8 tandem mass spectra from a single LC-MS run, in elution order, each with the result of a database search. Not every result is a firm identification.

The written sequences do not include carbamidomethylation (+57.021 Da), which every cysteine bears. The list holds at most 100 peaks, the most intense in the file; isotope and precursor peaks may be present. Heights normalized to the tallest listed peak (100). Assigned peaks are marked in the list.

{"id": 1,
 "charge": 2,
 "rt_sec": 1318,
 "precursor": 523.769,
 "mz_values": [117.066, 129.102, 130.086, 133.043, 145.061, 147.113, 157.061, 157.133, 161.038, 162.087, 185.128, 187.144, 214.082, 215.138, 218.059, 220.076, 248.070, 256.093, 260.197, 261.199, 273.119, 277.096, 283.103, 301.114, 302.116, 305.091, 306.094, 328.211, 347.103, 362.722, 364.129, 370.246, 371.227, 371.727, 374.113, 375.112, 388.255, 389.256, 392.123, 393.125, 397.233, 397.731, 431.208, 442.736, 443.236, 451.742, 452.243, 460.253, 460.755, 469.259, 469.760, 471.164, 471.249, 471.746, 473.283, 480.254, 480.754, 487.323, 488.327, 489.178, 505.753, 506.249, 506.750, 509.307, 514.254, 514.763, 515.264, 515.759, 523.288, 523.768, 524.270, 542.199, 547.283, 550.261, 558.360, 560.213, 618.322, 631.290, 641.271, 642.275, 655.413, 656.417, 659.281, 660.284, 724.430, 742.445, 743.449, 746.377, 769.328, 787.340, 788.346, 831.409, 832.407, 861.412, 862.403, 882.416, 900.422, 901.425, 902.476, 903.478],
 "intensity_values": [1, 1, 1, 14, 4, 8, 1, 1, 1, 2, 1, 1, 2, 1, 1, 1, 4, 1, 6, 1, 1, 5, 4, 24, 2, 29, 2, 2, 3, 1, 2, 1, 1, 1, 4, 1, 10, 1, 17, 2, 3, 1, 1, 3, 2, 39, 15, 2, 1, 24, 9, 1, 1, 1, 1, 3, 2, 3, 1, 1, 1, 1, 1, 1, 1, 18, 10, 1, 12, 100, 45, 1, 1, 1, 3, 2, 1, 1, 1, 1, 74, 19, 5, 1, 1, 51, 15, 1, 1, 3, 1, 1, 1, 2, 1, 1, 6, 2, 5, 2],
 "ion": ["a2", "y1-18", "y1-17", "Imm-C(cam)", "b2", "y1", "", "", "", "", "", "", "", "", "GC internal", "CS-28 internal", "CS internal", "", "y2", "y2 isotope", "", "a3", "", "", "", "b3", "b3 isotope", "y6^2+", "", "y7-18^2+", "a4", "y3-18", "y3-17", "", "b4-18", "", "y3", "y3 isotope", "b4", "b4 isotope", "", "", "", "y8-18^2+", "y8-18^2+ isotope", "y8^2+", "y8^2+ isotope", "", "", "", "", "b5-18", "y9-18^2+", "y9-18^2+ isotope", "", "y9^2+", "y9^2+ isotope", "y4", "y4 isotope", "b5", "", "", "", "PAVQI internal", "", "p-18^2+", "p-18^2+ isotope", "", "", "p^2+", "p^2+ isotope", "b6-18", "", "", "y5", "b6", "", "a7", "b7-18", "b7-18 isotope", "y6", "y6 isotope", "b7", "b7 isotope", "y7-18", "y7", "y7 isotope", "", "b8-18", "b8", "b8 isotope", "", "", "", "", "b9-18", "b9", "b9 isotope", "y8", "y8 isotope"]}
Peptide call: SGCSPAVQIK (prob. 99%)

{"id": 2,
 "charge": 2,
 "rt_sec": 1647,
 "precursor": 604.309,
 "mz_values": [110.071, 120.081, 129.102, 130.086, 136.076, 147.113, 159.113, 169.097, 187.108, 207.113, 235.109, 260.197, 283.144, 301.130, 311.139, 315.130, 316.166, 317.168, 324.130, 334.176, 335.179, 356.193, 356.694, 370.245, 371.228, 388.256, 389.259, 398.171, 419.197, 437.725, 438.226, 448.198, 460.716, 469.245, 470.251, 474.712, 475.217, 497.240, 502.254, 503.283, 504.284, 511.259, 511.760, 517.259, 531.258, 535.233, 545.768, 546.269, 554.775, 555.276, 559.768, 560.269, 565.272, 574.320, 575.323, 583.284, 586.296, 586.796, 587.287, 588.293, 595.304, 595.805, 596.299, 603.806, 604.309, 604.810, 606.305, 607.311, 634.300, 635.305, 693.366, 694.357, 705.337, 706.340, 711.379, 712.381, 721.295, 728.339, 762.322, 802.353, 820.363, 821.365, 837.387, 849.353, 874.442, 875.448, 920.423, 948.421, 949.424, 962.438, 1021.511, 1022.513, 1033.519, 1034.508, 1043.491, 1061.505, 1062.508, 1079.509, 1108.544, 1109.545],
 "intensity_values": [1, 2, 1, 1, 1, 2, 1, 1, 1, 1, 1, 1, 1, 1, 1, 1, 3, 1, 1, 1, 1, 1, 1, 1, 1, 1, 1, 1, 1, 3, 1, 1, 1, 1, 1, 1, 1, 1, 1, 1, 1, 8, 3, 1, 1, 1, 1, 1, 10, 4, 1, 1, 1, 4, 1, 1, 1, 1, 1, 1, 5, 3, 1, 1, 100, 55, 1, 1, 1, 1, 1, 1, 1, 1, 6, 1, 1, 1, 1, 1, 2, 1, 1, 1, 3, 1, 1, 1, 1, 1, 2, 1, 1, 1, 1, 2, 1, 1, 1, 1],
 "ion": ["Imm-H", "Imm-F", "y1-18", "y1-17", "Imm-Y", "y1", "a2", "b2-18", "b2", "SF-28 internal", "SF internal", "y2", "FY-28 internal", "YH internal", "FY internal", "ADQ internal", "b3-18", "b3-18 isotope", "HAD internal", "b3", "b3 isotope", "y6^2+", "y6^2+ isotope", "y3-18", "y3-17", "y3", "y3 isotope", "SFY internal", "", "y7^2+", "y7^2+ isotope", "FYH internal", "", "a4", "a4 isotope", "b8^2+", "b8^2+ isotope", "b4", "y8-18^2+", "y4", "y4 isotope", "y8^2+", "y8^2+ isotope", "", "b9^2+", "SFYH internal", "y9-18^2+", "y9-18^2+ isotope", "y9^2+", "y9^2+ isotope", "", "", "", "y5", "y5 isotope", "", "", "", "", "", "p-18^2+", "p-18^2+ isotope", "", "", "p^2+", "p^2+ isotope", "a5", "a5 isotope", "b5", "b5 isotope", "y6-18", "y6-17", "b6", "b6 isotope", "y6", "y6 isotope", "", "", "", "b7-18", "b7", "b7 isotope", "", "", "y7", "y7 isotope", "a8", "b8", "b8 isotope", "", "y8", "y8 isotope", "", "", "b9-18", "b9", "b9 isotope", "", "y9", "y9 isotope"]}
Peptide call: VSFYHADQLK (prob. 99%)

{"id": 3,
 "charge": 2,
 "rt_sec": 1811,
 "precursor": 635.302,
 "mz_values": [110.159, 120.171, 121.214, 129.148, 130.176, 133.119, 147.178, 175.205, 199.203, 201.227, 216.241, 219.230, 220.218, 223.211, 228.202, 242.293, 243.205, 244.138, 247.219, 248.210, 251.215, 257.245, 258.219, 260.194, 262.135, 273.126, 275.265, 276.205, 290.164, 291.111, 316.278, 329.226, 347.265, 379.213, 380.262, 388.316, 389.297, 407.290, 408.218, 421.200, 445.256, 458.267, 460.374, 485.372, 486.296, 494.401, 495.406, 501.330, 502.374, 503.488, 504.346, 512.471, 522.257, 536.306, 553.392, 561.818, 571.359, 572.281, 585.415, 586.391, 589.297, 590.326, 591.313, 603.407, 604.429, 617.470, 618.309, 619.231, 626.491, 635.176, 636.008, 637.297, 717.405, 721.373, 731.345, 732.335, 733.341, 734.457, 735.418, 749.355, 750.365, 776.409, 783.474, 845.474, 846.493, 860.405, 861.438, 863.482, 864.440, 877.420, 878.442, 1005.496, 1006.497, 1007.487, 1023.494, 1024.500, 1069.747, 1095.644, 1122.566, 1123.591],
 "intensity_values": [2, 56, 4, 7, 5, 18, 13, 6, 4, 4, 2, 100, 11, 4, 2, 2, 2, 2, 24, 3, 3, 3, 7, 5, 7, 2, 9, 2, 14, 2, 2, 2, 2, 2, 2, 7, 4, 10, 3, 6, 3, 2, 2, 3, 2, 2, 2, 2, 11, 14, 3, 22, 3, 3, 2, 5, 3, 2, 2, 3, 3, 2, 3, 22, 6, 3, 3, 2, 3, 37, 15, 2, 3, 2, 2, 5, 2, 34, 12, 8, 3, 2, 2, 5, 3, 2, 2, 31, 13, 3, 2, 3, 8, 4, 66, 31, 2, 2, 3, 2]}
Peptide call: FVCEMTNLQK (prob. 60%)

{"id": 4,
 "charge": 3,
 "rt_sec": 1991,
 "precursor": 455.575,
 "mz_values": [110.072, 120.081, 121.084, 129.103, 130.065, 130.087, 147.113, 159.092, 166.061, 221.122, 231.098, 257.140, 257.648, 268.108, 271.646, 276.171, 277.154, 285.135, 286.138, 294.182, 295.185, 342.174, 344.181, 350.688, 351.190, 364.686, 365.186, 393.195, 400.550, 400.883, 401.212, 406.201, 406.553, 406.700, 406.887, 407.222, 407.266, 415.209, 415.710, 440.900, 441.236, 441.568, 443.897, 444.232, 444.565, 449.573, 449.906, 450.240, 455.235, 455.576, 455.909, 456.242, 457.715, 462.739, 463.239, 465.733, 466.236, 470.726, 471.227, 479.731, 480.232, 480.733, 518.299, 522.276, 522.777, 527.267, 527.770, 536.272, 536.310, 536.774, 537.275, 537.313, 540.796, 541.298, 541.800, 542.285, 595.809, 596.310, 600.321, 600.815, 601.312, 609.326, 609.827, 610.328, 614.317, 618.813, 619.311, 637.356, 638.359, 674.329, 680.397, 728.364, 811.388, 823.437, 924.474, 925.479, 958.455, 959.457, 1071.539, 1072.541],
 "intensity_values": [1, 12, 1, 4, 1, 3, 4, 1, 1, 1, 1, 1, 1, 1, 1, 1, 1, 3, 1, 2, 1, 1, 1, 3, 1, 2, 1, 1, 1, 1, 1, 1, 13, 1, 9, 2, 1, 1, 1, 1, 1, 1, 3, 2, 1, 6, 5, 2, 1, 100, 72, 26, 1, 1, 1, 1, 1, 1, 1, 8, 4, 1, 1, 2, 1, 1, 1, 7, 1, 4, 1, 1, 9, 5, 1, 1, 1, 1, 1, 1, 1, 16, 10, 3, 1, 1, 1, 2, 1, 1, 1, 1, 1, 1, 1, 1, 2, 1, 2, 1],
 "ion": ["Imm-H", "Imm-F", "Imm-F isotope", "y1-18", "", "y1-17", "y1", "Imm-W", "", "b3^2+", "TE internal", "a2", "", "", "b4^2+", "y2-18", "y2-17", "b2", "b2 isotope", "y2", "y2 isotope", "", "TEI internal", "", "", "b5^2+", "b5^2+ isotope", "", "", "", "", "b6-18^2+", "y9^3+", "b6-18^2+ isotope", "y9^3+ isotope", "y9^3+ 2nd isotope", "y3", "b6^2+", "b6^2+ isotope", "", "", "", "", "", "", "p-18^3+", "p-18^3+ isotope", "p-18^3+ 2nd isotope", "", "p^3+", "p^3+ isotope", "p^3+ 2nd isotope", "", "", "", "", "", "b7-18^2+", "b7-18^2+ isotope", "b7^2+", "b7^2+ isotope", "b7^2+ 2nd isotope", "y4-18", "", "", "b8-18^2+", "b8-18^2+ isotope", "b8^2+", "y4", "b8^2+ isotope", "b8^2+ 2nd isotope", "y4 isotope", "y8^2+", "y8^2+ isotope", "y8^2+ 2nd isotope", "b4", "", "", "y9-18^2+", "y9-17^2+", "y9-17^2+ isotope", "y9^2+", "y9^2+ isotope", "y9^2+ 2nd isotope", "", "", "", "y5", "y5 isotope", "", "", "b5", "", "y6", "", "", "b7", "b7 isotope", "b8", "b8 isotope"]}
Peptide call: FHRTWTEIFK (prob. 99%)

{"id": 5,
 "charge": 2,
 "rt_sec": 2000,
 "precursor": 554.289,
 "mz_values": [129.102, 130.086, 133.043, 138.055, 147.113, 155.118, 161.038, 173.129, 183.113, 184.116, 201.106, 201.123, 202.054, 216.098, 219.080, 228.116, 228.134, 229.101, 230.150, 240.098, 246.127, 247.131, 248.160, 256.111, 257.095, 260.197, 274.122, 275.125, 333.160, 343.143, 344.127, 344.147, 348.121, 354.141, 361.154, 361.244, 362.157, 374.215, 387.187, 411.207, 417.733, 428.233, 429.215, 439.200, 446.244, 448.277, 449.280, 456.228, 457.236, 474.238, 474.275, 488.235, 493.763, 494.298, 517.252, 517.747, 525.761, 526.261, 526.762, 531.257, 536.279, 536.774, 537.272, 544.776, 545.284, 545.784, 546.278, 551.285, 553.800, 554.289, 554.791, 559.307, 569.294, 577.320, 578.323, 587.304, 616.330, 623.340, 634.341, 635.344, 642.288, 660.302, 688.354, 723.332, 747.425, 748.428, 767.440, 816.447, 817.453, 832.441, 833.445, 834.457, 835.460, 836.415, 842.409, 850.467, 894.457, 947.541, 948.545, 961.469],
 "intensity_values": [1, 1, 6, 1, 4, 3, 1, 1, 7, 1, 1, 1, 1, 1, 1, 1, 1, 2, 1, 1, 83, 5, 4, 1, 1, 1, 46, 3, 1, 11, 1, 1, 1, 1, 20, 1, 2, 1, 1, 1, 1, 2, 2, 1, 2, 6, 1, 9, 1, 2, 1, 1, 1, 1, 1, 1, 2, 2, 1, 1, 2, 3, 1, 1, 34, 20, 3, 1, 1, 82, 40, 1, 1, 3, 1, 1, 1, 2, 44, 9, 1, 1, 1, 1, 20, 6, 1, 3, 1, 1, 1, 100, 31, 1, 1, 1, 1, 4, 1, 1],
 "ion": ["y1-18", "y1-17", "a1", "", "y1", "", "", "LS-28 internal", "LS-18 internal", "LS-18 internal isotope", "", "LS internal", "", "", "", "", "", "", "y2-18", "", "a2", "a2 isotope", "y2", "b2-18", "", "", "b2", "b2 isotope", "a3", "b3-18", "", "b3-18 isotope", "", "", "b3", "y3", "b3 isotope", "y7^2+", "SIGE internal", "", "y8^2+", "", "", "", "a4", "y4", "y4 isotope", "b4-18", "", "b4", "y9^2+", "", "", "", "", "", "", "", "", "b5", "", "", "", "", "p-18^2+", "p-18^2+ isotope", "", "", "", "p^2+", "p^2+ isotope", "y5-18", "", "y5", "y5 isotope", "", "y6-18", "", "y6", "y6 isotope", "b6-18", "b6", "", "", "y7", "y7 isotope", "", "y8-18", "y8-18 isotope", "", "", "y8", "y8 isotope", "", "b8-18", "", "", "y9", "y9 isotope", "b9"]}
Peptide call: CLSIGESLTK (prob. 99%)

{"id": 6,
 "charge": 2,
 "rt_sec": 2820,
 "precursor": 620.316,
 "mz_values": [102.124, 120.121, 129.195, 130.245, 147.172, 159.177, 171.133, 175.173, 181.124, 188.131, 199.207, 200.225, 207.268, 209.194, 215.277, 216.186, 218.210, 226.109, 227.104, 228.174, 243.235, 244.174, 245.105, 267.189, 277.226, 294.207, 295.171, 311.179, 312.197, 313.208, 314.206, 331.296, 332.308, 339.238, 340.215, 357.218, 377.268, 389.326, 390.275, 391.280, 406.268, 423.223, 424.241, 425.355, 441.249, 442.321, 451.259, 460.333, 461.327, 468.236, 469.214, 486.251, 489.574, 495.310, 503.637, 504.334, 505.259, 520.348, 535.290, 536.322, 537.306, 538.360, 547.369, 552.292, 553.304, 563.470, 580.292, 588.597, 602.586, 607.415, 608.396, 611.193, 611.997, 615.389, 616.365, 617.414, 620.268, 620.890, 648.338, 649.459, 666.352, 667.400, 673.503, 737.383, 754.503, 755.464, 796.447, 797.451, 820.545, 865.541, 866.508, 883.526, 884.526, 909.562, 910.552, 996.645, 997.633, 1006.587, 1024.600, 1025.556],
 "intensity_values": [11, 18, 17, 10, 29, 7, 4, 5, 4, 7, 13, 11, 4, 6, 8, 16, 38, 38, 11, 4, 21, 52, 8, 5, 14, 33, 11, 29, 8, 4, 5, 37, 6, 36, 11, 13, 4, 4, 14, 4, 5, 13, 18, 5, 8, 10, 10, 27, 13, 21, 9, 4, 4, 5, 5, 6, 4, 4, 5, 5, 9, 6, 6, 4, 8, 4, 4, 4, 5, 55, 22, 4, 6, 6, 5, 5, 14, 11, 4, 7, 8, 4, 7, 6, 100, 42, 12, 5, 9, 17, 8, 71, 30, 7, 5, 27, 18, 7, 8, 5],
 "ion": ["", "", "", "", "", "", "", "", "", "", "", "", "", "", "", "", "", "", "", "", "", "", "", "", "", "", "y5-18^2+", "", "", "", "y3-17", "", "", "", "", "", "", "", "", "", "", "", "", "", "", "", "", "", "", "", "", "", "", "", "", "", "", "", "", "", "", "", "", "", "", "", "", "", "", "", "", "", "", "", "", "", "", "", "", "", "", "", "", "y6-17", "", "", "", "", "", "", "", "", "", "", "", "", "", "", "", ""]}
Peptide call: ENLEFFELAK (prob. 60%)

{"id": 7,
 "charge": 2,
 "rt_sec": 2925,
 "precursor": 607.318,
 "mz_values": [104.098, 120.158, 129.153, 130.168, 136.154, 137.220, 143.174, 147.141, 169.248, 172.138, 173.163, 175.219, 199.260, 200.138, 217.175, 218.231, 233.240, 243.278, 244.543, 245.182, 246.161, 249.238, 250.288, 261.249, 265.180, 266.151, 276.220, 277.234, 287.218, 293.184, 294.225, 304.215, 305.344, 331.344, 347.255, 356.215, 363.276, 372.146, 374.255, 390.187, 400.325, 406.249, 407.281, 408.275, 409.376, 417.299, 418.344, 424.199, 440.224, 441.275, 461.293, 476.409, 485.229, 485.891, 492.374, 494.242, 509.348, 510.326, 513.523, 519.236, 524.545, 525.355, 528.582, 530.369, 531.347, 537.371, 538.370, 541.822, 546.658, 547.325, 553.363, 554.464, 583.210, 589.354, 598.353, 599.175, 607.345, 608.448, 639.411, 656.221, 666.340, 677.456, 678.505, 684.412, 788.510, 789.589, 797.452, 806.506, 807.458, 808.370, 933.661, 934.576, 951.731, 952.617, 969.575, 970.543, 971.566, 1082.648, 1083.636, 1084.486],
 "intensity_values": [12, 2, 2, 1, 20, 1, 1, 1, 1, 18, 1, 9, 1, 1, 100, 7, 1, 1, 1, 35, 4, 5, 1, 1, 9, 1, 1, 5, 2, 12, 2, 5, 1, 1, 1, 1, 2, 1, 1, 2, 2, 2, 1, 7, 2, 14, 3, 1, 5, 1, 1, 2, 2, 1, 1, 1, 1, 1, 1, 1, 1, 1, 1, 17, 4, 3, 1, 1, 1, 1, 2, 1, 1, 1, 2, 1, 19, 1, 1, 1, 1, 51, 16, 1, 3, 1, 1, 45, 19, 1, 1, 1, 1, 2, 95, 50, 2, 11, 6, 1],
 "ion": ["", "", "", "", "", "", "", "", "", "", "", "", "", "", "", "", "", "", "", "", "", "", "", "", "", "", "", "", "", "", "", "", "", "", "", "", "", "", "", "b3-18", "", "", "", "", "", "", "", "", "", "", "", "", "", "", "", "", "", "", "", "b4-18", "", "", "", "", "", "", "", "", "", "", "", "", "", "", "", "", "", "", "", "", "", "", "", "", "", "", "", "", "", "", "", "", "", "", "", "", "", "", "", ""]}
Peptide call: MLYEFILER (prob. 60%)

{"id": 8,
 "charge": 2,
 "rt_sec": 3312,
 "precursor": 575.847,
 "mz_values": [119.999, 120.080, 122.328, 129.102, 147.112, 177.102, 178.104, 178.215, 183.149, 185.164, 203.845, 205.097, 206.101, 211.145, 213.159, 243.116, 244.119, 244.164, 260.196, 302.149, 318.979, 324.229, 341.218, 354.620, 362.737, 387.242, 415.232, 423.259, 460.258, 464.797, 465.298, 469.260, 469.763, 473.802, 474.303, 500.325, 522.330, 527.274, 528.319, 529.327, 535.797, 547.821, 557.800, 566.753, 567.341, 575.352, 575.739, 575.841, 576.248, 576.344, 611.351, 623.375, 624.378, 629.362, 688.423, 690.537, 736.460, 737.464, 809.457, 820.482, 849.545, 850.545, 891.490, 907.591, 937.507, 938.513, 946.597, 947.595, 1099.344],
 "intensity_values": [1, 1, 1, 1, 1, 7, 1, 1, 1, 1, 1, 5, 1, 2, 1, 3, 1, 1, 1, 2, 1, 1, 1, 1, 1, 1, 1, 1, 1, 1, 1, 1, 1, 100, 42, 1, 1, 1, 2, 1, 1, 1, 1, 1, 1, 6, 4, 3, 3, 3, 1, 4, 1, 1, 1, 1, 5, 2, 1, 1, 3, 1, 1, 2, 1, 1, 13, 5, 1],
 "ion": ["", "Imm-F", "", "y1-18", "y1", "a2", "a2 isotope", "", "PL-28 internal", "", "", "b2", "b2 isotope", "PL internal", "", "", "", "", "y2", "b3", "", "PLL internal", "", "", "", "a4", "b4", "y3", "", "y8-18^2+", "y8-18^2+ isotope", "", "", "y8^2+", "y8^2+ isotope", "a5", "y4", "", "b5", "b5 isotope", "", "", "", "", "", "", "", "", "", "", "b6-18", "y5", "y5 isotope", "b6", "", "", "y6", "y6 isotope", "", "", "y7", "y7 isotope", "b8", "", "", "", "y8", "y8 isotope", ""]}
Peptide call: GFPLLTVYLK (prob. 99%)

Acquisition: Experimental condition: run type: standard. Fragmentation was done with HCD. The sample consists of synthetic peptides.